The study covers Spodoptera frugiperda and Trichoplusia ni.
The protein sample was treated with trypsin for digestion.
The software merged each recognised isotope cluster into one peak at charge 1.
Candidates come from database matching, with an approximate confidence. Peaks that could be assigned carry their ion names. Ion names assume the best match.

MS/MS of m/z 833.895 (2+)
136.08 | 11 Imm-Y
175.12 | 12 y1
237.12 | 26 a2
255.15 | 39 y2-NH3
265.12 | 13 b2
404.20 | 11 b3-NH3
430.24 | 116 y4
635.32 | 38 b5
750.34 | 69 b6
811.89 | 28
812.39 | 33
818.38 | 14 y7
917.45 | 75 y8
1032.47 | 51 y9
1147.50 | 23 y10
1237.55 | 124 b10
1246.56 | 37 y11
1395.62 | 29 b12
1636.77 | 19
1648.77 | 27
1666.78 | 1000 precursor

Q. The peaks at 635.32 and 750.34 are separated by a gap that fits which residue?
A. Subtraction gives 115.02, which matches the residue mass of aspartate (D) (115.03).

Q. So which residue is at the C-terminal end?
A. Residue: arginine (R).

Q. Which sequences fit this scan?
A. TYRVDDVSWDASPR (99%)

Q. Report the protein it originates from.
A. Piwi-like protein Siwi (LOC113497222, A0A7E5VWI4, Trichoplusia ni), residues 358 to 371.